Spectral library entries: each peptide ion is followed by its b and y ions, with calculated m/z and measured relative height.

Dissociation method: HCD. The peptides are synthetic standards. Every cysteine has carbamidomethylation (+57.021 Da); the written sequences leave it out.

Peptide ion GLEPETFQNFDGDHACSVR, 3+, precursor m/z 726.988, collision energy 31
171.113 98 b2
175.119 26 y1
274.187 5 y2
300.155 16 b3
361.219 15 y3
365.177 22 y6^2
451.201 42 y8^2
508.714 15 y9^2
521.250 34 y4
526.251 1 b5
582.249 16 y10^2
592.287 45 y5
639.270 49 y11^2
703.299 31 y12^2
729.346 50 y6
776.833 51 y13^2
827.357 78 y14^2
844.373 10 y7
891.879 27 y15^2
901.394 52 y8
940.405 100 y16^2
1004.926 2 y17^2
1016.421 40 y9
1163.490 29 y10
1277.533 30 y11
1405.591 9 y12
1552.660 2 y13

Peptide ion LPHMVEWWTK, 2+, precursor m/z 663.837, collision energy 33
147.113 16 y1
211.144 7 b2
248.160 27 y2
348.203 11 b3
434.240 12 y3
479.243 4 b4
558.768 100 y8^2
578.312 3 b5
607.295 37 y9^2
620.319 15 y4
707.354 4 b6
749.362 10 y5
848.430 27 y6
893.434 5 b7
979.471 37 y7
1079.513 2 b8
1116.530 17 y8
1180.561 1 b9
1213.582 2 y9

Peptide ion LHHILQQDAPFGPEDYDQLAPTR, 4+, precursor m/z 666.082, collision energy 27
175.119 5 y1
187.113 14 y3^2
222.632 4 y4^2
251.150 4 b2
276.167 4 y2
279.174 2 y5^2
343.203 3 y6^2
371.722 4 b6^2
373.219 77 y3
388.209 5 b3
400.717 1 y7^2
435.751 4 b7^2
444.257 100 y4
482.248 1 y8^2
493.264 25 b8^2
501.293 6 b4
528.604 2 b14^3
528.783 41 b9^2
557.341 48 y5
566.946 3 b15^3
577.309 10 b10^2
614.377 7 b5
650.844 14 b11^2
652.810 5 y11^2
659.643 3 b17^3
679.354 30 b12^2
681.320 3 y12^2
685.399 21 y6
742.436 8 b6
754.854 1 y13^2
792.402 9 b14^2
800.426 18 y7
803.381 14 y14^2
804.392 7 y21^3
838.899 1 y15^2
849.915 27 b15^2
870.494 3 b7
931.447 7 b16^2
963.489 4 y8
985.521 7 b8
988.961 9 b17^2
1052.990 21 b18^2
1056.558 29 b9
1078.516 4 y9
1109.532 2 b19^2
1145.050 1 b20^2
1300.680 5 b11
1357.701 4 b12
1361.633 2 y12

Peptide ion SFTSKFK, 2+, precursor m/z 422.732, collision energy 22
147.113 4 y1
235.108 28 b2
294.181 4 y2
305.682 5 y5^2
336.155 4 b3
379.216 11 y6^2
422.276 2 y3
509.308 15 y4
610.356 100 y5
698.351 3 b6
757.424 3 y6

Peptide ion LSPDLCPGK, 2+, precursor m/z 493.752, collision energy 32
147.113 4 y1
201.123 14 b2
204.134 3 y2
301.187 33 y3
393.694 100 y7^2
437.210 5 y8^2
461.218 12 y4
574.302 20 y5
689.329 32 y6
786.381 33 y7
873.413 5 y8

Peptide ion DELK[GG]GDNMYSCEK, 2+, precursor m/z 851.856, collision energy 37
147.113 12 y1
245.077 83 b2
276.155 17 y2
358.161 7 b3
409.165 9 y6^2
436.186 51 y3
523.218 92 y4
686.281 55 y5
817.322 20 y6
931.365 23 y7
1046.392 12 y8
1103.413 100 y9
1345.551 12 y10

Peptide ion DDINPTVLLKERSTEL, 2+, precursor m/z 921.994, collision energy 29
231.061 18 b2
344.145 37 b3
458.188 26 b4
555.241 5 b5
594.353 5 y10^2
605.325 16 y5
644.877 3 y11^2
656.289 5 b6
693.404 100 y12^2
697.886 3 b12^2
734.368 32 y6
750.425 37 y13^2
755.357 11 b7
806.967 18 y14^2
856.447 11 b15^2
862.463 37 y7
864.481 11 y15^2
868.441 5 b8
975.547 39 y8
1088.631 61 y9
1187.699 18 y10
1288.747 11 y11
1385.800 45 y12
1499.843 5 y13

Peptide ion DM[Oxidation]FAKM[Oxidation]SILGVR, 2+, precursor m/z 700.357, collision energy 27
263.070 59 b2
331.209 25 y3
410.138 54 b3
444.293 27 y4
460.273 10 y8^2
481.175 34 b4
495.792 23 y9^2
569.326 58 y10^2
642.844 100 y11^2
644.409 35 y6
791.444 62 y7
919.539 49 y8
990.576 37 y9
1137.645 16 y10
1225.596 6 b11

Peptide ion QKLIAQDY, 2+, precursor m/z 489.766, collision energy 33
182.081 100 y1
257.161 6 b2
297.108 48 y2
370.245 27 b3
399.229 2 b7^2
425.167 5 y3
483.329 11 b4
496.204 3 y4
554.366 12 b5
682.425 4 b6
797.452 6 b7
850.467 2 y7

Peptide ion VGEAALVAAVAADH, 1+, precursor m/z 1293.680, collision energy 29
156.077 10 y1
271.104 9 y2
342.141 10 y3
357.177 4 b4
413.178 31 y4
428.214 18 b5
512.246 34 y5
541.298 50 b6
583.283 41 y6
640.366 39 b7
654.321 60 y7
711.404 50 b8
753.389 23 y8
782.441 100 b9
866.473 11 y9
881.509 56 b10
937.510 7 y10
952.546 30 b11
1008.547 10 y11
1023.583 14 b12
1137.590 5 y12
1138.610 15 b13

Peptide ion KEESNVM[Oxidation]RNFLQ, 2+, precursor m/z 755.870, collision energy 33
147.076 100 y1
258.145 18 b2
260.160 33 y2
387.187 19 b3
407.229 5 y3
474.219 6 b4
495.737 4 b8^2
521.272 5 y4
552.759 18 b9^2
588.262 5 b5
626.293 47 b10^2
677.373 20 y5
682.835 53 b11^2
687.331 15 b6
824.408 19 y6
923.477 11 y7
990.467 3 b8
1037.520 11 y8
1104.510 3 b9
1124.552 20 y9
1251.579 3 b10
1253.594 21 y10
1364.663 6 b11
1382.637 12 y11